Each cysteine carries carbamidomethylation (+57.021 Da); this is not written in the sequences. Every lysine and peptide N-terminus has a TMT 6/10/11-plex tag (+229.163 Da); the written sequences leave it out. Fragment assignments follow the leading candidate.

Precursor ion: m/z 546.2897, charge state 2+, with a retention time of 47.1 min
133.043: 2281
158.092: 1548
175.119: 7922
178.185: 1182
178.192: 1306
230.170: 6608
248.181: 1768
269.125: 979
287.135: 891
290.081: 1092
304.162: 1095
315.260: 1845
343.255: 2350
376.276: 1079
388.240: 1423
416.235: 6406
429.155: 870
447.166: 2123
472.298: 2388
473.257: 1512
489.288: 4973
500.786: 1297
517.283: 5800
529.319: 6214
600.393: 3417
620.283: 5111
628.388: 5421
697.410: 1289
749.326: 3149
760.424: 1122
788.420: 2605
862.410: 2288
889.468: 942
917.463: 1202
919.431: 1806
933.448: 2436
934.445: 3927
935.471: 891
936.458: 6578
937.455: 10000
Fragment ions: {"175.119": "y1", "304.162": "y2", "620.283": "y5", "749.326": "y6", "343.255": "b1", "472.298": "b2", "529.319": "b3", "628.388": "b4", "788.420": "b5", "917.463": "b6", "158.092": "y1-NH3", "287.135": "y2-NH3", "447.166": "y3-NH3", "315.260": "a1", "600.393": "a4", "760.424": "a5", "889.468": "a6", "133.043": "Imm-C(cam)", "230.170": "cleaved tag"}
Suggested sequence: LEGVCER
How sure: 99%
Mods: only the fixed ones | Theoretical neutral mass: 1090.5644 Da | Cleavages seen: 6 of 6 | Protein: EMILIN-1 (EMILIN1, Q9Y6C2) | Residues: 730-736 | Taxon: Homo sapiens | Neutral mass: 1090.565 Da | Order taken from the database: none

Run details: The sample was sourced from Homo sapiens. Micro-dissected arteriolar rings lysed in urea/thiourea/CHAPS buffer, FASP tryptic digestion, TMT 10-plex labelling, pooled, high-pH reverse-phase offline fractionation, low-pH nano-LC-MS/MS with data-dependent top-15 HCD on Orbitrap. The digesting enzyme was trypsin. Fragment spectra were generated by HCD and measured on Q Exactive.